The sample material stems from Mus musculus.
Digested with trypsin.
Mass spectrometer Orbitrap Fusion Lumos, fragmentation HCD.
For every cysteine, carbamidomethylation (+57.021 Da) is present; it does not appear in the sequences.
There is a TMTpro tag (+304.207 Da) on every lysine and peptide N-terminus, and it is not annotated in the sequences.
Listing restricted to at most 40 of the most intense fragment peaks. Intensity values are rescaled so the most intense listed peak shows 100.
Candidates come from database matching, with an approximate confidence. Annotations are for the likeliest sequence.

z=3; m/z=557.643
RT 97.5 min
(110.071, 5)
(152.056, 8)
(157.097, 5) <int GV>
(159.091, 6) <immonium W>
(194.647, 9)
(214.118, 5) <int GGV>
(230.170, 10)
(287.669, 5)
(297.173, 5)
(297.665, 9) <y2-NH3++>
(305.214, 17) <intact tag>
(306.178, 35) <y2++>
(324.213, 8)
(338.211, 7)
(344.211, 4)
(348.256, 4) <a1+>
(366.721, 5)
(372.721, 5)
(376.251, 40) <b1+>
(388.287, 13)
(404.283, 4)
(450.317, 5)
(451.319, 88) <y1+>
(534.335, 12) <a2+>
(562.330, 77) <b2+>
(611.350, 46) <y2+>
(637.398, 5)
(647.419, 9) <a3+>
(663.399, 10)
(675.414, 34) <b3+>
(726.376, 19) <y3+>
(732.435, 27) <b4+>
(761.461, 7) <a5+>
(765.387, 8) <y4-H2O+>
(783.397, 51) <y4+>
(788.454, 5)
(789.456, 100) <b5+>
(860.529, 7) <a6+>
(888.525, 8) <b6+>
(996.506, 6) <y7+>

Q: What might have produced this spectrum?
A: AWIGGVGDCK, probability 99%

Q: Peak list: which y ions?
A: y1, y2, y3, y4 and y7.

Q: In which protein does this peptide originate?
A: Branched-chain-amino-acid aminotransferase, mitochondrial (Bcat2, O35855), residues 221 to 230; the same sequence is also encoded elsewhere (other genes: 1).